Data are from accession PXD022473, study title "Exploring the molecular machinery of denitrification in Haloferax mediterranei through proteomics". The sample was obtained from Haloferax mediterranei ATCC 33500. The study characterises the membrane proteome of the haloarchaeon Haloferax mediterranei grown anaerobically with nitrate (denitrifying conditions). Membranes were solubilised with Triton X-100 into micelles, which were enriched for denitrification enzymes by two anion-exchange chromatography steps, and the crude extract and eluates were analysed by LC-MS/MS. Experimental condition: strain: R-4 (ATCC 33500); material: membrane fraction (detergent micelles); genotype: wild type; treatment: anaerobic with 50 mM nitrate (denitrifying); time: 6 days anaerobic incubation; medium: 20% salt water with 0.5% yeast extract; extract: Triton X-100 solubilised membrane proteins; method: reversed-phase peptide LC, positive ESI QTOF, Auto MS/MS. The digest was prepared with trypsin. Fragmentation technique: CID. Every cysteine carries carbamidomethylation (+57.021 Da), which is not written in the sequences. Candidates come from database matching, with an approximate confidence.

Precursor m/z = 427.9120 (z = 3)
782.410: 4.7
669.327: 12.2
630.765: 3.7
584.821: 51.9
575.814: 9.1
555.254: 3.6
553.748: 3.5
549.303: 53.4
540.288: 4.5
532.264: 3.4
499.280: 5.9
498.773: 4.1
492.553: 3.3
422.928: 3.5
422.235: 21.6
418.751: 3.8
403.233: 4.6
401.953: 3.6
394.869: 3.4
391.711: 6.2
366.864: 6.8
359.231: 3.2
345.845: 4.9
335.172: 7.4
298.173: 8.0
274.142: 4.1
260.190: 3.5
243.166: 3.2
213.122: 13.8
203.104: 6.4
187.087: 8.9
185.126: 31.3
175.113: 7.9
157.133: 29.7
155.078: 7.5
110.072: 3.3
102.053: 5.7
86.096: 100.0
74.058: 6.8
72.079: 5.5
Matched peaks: imm T = 74.06, imm L/I = 86.10, imm E = 102.05, imm H = 110.07, a2 = 157.13, b2 = 185.13, internal-TT = 203.10, y5^2+ = 335.17, y6^2+ = 391.71, y3 = 403.23, p-NH3^3+ = 422.24, y8^2+ = 498.77, y4 = 532.26, y9-H2O^2+ = 540.29, y9^2+ = 549.30, y10-H2O^2+ = 575.81, y10^2+ = 584.82, y5 = 669.33, y6 = 782.41
Suggested sequence: IATTLLHELDR, probability 0.99
Modifications: none | Formula: C56H96N16O18 | Mass error: +4.1 ppm | Cleavages seen: 7 of 10 | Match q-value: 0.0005 | Source protein: acetyl-CoA C-acyltransferase (aca1, I3RB67) | Location: 346-356 | Species: Haloferax mediterranei | Observed mass: 1280.714 Da | Residues the ladder does not order: T4-L5, L9-R11